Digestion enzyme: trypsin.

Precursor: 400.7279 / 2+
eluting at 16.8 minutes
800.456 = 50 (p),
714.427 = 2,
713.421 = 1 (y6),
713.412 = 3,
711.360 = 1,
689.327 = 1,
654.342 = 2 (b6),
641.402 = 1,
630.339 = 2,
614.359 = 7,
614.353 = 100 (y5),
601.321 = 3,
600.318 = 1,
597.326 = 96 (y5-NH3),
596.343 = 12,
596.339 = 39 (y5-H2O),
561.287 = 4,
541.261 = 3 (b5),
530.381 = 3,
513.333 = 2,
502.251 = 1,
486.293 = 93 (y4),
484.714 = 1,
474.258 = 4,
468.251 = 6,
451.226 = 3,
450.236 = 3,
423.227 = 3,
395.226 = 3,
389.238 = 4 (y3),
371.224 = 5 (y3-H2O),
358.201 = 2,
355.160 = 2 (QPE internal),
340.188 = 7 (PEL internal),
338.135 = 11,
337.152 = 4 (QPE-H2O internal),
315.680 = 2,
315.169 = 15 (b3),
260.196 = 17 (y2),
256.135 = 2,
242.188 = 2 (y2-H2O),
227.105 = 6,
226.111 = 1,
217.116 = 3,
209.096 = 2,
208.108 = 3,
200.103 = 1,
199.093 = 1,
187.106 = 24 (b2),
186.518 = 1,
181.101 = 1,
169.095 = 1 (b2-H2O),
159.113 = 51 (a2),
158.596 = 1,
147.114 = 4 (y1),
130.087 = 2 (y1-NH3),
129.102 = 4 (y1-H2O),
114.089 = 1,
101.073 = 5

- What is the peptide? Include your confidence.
  SVQPELK
Match confidence: 0.99

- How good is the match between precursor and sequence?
  Calc. m/z 400.7293, error -3.4 ppm.

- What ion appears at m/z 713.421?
  The annotation at m/z 713.421 is y6, which stands for the last 6 residues (VQPELK), charge 1+.

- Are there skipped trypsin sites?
  No.